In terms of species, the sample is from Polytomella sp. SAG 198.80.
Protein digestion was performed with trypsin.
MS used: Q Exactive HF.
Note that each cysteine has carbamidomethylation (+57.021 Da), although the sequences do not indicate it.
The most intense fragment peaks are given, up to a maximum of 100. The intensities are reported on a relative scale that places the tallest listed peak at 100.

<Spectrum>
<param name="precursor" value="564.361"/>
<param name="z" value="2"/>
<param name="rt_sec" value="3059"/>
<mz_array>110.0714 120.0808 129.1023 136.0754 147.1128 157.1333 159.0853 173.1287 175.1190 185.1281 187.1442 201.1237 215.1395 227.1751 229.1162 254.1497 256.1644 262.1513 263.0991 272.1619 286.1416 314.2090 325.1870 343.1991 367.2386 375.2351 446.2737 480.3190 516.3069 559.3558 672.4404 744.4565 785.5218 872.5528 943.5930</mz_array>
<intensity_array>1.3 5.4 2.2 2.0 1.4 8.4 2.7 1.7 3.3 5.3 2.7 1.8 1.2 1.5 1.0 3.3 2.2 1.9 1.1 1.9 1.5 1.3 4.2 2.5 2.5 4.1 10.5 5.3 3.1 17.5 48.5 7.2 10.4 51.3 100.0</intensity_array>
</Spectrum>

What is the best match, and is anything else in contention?
AIASILLAISR
ID confidence: almost certain, 99%

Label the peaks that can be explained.
m/z 157.1333: a2
m/z 173.1287: internal SI-28
m/z 175.1190: y1
m/z 185.1281: b2
m/z 201.1237: internal SI
m/z 227.1751: internal IL
m/z 254.1497: internal IAS-18
m/z 256.1644: b3
m/z 262.1513: y2
m/z 272.1619: internal IAS
m/z 314.2090: internal SIL
m/z 325.1870: b4-18
m/z 343.1991: b4
m/z 375.2351: y3
m/z 446.2737: y4
m/z 559.3558: y5
m/z 672.4404: y6
m/z 785.5218: y7
m/z 872.5528: y8
m/z 943.5930: y9